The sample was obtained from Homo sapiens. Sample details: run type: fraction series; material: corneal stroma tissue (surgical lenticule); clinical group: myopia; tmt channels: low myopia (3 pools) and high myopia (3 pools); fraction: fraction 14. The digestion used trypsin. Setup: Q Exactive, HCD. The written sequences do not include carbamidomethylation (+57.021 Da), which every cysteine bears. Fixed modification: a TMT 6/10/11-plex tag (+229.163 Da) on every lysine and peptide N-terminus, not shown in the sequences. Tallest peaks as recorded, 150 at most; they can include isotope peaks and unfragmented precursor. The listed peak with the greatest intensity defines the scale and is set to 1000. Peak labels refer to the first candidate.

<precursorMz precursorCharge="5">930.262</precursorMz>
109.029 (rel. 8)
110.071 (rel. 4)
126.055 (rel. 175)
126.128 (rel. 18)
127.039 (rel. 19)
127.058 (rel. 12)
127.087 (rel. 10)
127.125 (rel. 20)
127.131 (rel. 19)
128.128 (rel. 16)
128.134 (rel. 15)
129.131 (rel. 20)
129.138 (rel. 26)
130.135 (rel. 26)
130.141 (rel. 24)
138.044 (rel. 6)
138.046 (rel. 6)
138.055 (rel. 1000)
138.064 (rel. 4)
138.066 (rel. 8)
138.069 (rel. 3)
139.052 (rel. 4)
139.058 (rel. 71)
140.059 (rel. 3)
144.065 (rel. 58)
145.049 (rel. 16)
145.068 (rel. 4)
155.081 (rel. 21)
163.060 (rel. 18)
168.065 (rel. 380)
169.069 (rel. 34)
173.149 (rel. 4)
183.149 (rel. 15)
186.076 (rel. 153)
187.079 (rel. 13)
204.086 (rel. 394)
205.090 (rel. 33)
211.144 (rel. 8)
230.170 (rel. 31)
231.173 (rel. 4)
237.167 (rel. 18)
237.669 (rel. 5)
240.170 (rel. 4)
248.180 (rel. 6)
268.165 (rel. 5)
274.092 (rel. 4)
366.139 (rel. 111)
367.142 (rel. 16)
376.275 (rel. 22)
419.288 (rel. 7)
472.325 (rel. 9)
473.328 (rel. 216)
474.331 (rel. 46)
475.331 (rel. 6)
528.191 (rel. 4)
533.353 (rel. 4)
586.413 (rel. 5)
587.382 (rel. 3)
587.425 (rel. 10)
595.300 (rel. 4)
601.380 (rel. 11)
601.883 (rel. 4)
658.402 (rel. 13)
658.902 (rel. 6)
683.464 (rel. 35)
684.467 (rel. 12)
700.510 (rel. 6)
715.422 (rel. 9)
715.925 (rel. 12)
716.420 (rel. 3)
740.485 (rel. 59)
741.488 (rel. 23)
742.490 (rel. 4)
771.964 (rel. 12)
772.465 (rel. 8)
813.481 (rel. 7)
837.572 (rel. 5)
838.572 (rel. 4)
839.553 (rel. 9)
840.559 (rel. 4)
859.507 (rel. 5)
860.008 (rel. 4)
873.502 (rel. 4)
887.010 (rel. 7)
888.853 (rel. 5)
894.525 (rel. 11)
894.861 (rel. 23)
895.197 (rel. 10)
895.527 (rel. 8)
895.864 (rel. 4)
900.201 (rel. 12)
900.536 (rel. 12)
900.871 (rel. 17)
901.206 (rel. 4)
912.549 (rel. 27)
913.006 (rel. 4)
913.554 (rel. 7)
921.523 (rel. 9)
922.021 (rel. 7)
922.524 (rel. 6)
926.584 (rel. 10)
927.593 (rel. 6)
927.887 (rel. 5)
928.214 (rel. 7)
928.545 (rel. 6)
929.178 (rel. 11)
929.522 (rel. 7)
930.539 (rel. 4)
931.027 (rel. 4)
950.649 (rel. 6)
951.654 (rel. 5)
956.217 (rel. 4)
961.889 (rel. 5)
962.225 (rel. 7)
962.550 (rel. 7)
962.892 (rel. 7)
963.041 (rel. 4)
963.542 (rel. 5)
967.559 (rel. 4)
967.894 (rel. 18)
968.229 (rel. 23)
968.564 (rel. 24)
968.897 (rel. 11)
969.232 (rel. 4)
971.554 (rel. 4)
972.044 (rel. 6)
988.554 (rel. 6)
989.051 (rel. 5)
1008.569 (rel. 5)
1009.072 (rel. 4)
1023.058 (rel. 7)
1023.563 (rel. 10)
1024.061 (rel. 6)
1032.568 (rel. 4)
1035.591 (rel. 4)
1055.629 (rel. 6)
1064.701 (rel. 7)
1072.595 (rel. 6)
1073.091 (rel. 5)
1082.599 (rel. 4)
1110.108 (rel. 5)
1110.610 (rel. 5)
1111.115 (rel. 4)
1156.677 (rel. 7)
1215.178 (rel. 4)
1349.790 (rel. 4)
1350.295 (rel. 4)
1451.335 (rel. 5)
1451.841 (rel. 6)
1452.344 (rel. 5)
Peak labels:
reporter 126.128
GP-CO internal 127.087
reporter 127.125
reporter 127.131
reporter 128.128
reporter 128.134
reporter 129.131
reporter 129.138
reporter 130.135
reporter 130.141
HexNAc fragment 138.055
HexNAc fragment 144.065
HexNAc fragment 13C 145.068
GP internal 155.081
HexNAc-2H2O 168.065
HexNAc-2H2O 13C 169.069
PL-CO internal 183.149
HexNAc-H2O 186.076
HexNAc-H2O 13C 187.079
HexNAc 204.086
HexNAc 13C 205.090
PL internal 211.144
cleaved tag 230.170
cleaved tag 13C 231.173
y2²⁺ 237.167
y2²⁺ 13C 237.669
GPL internal 268.165
HexHexNAc 366.139
HexHexNAc 13C 367.142
y1 376.275
y2 473.328
y2 13C 474.331
y2 13C2 475.331
b6²⁺ 601.380
b6²⁺ 13C 601.883
b7²⁺ 658.402
b7²⁺ 13C 658.902
y4 683.464
y4 13C 684.467
y5 740.485
y5 13C 741.488
y5 13C2 742.490
b9²⁺ 771.964
b9²⁺ 13C 772.465
Y0³⁺ 900.201
Y0³⁺ 13C 900.536
Y0³⁺ 13C2 900.871
Y0³⁺ 13C3 901.206
y7 926.584
y7 13C 927.593
Y1³⁺ 967.894
Y1³⁺ 13C 968.229
Y1³⁺ 13C2 968.564
Y1³⁺ 13C3 968.897
Best candidate: KLHINHNN[+1946.6873]LTESVGPLPK as its M+2 isotope
Confidence: good, 90%
Molecular formula: C187[13C]12H329N34[15N]3O87
Theoretical neutral mass: 4644.2771 Da
Explained intensity: 78%
Cleavages seen: 8 of 17
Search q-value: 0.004
Organism: Homo sapiens